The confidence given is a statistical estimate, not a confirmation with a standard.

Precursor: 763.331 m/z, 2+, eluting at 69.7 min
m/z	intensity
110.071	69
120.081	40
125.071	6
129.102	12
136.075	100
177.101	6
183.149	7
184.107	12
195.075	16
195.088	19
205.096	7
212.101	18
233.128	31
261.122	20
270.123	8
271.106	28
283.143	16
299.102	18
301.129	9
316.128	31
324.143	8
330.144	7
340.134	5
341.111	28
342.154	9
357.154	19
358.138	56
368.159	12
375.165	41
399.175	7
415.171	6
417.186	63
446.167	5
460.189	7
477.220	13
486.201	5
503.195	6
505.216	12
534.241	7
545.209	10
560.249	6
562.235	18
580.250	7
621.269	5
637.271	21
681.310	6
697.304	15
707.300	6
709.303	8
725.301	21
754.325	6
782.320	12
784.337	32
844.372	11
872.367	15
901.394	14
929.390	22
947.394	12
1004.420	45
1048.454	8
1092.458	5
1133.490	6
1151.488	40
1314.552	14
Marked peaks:
  417.186 y4
  580.250 y5
  637.271 y6
  784.337 y7
  947.394 y8
  1004.420 y9
  1151.488 y10
  1314.552 y11
  212.101 b2
  375.165 b3
  205.096 y2-H2O
  399.175 y4-H2O
  195.075 b2-NH3
  357.154 b3-H2O
  358.138 b3-NH3
  184.107 a2
  754.325 prec-H2O^2
  195.088 internal HG
  233.128 internal PY-CO
  261.122 internal PY
  301.129 internal YH
  342.154 internal HGF
  368.159 internal YFG
  415.171 internal GYHG
  505.216 internal FGYH
  110.071 imm(H)
  120.081 imm(F)
  136.075 imm(Y)
Suggested sequence: NPYFGYFGYHGFG, confident, 99%
Chemical formula: C77H88N16O18
Intensity explained: 64%
Bond coverage: 8 of 12
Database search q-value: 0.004
Order not shown by the fragments: N1-P2, H10-G13

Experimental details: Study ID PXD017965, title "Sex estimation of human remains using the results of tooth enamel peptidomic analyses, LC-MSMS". This one is from Homo sapiens. Conditions of this sample: material: tooth enamel (archaeological remains). Protease: none. Instrument | Q Exactive.